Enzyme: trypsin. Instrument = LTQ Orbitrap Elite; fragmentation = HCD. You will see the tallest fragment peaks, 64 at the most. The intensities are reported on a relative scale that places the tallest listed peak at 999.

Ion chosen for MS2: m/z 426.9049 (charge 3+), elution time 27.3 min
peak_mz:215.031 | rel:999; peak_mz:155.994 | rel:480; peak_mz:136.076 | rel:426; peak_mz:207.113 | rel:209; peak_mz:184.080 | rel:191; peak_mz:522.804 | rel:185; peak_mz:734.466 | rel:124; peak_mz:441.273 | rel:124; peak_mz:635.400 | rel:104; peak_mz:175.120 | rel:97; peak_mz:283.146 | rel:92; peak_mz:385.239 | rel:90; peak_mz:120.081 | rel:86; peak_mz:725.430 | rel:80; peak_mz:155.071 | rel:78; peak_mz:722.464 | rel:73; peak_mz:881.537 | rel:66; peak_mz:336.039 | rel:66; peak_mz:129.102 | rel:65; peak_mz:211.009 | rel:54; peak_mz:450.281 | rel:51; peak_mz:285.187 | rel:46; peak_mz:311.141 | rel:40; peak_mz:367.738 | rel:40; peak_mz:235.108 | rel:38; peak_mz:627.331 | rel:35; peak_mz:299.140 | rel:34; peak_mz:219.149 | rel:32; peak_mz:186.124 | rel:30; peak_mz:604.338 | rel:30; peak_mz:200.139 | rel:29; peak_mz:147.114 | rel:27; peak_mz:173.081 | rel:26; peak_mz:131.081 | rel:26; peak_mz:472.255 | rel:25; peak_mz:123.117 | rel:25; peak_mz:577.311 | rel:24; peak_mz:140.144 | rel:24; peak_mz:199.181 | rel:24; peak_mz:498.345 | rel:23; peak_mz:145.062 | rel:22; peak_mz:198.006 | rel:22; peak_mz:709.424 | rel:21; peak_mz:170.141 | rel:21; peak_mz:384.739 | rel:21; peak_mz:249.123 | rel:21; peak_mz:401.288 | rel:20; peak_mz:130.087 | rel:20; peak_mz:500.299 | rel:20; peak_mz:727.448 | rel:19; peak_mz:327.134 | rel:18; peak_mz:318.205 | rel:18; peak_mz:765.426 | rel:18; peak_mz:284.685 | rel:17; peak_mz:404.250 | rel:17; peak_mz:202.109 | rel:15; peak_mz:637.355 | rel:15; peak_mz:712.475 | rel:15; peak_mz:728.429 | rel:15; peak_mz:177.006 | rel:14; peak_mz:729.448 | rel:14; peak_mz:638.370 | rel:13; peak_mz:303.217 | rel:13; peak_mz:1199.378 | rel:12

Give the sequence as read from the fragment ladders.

Precursor m/z 426.9049 at 3+ works out to 1277.693 Da neutral mass.

y-ion series, C-terminus onward, starting at 19.018 (water plus a proton):
y1 175.120: +156.102 = R
y2 303.217: +128.097 = K
y3 450.281: +147.064 = F
y4 635.400: +185.119 = K(+57.02)
y5 734.466: +99.066 = V
y6 881.537: +147.071 = F
Last y -> MH+ (whole peptide): 397.16 = a stretch that the mass alone does not identify

Reading, N- to C-terminus: [397.16]FVK(+57.02)FKR (unresolved stretches are given as masses).

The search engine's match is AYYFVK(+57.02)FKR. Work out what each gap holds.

397.16 = AYY (calculated 397.164)
Its calculated mass is 1277.692 Da, and the precursor gives 1277.693.

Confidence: 90%
Ion assignments:
  120.081 imm F
  136.076 imm Y
  175.120 y1
  207.113 a2
  235.108 b2
  303.217 y2
  318.205 y4²⁺
  367.738 y5²⁺
  441.273 y6²⁺
  450.281 y3
  522.804 y7²⁺
  604.338 y8²⁺
  635.400 y4
  734.466 y5
  881.537 y6